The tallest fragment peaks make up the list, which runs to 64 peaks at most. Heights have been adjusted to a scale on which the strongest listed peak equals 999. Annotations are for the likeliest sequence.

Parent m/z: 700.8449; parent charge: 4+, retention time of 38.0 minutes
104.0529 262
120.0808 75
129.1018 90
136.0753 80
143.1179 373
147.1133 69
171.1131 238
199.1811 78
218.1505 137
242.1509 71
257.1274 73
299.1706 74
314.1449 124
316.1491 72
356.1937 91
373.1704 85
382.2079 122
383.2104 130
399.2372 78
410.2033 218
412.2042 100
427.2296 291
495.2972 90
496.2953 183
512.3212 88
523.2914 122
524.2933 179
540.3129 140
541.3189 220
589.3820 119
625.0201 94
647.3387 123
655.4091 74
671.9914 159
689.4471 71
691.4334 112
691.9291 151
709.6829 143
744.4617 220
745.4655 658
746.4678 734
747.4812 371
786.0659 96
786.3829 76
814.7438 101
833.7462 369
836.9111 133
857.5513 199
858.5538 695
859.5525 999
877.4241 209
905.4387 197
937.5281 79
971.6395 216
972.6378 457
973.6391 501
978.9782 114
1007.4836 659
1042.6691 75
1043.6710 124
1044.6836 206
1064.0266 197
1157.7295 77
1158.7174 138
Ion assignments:
647.3387: y10 2+
786.3829: y12 2+
836.9111: y13 2+
905.4387: y14 2+
978.9782: y15 2+
1007.4836: y16 2+
671.9914: y16 3+
1064.0266: y17 2+
709.6829: y17 3+
814.7438: y20 3+
833.7462: y21 3+
877.4241: y22 3+
171.1131: b2
143.1179: a2
316.1491: int. SDL
373.1704: int. GSDL
104.0529: Imm-M
120.0808: Imm-F
136.0753: Imm-Y
Assignment: GLMGSDLIGFHTYDYERHFLSSVR (prob. 90%)
Mods: none | Error: +2.4 ppm | Bonds covered: 10 of 23 | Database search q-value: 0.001 | Source protein: Alpha,alpha-trehalose-phosphate synthase (Celly_2540, F0RIL3) | Residues: 187-210 | Protein's organism: Cellulophaga lytica | Residues the ladder does not order: G1-L2, S5-L7, Y13-D14, Y15-R24

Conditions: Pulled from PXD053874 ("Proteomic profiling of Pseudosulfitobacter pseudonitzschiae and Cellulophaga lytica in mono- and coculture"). Species listed for the study: Cellulophaga lytica and Pseudosulfitobacter pseudonitzschiae. Sample details: material: cells from agar colonies; medium: RMAR agar (1.2% agar). Proteins were cut into peptides with trypsin. Instrument = Orbitrap Exploris 480; fragmentation = HCD.